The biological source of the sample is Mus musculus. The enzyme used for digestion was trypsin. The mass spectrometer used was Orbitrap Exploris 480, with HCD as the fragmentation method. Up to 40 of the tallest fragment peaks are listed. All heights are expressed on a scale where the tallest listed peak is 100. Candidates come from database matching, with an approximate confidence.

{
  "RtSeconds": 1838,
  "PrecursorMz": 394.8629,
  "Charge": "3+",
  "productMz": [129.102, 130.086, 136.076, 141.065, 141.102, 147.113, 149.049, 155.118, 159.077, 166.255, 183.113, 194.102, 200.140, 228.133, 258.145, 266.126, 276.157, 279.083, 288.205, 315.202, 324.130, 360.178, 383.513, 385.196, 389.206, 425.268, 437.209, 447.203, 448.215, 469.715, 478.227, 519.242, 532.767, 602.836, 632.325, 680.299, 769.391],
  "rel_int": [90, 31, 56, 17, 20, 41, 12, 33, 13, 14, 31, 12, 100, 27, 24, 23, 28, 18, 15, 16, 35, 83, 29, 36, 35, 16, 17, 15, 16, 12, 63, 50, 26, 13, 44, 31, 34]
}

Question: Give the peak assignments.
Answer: y1 +K at 147.113; y2 +E at 276.157; y4 +NE at 519.242; y5 +I at 632.325; y6 +H at 769.391; y6++ at 385.196; y8++ +GE at 478.227; b2 +NI at 228.133; y1-H2O at 129.102; y1-NH3 at 130.086; y2-H2O at 258.145; y8-NH3++ at 469.715; a2 at 200.140; internal-GEH at 324.130

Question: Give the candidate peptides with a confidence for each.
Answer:
1) NIGEHINEEK [99%]

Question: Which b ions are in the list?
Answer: b2.

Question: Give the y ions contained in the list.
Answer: y1, y2, y4, y5, y6 and y8.

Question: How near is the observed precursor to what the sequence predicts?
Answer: -0.7 ppm, based on a calculated m/z of 394.8632.